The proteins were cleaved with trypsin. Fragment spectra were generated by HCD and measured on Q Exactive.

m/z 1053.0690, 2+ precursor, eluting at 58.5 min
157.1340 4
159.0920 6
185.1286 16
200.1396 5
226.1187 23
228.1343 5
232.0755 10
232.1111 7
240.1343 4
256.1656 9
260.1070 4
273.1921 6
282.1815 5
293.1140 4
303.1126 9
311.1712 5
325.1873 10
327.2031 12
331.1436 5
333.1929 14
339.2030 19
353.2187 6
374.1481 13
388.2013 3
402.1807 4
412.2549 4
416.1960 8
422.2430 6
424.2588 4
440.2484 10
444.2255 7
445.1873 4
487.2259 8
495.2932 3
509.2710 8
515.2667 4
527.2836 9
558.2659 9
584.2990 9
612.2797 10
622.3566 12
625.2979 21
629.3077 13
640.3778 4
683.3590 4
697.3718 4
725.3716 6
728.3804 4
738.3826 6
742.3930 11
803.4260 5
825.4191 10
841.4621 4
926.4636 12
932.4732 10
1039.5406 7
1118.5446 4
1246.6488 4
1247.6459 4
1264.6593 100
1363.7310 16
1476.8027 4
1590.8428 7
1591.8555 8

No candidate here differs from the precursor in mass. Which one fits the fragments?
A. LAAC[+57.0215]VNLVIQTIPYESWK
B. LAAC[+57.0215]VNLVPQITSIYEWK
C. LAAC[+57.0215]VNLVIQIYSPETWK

Option B: LAAC[+57.0215]VNLVPQITSIYEWK.

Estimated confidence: fairly high
Identified fragments:
157.1340  a2
159.0920  imm(W)
185.1286  b2
200.1396  int NL-CO
226.1187  int PQ
228.1343  int NL
232.0755  int AC[+57.0215]
232.1111  int C[+57.0215]V-CO
256.1656  b3
260.1070  int C[+57.0215]V
293.1140  int YE
303.1126  int AAC[+57.0215]
325.1873  int VPQ
327.2031  int VNL
331.1436  int AC[+57.0215]V
333.1929  y2
339.2030  int PQI
374.1481  int C[+57.0215]VN
388.2013  a4
402.1807  int AAC[+57.0215]V
416.1960  b4
424.2588  int NLVP
440.2484  int PQIT
444.2255  y3-H2O
445.1873  int AC[+57.0215]VN
515.2667  b5
527.2836  int PQITS
612.2797  b6-NH3
625.2979  y4
629.3077  b6
725.3716  b7-NH3
738.3826  y5
742.3930  b7
825.4191  y6
841.4621  b8
926.4636  y7
1039.5406  y8
1246.6488  y10-H2O
1247.6459  y10-H2O isotope
1264.6593  y10
1363.7310  y11
1476.8027  y12
1590.8428  y13
1591.8555  y13 isotope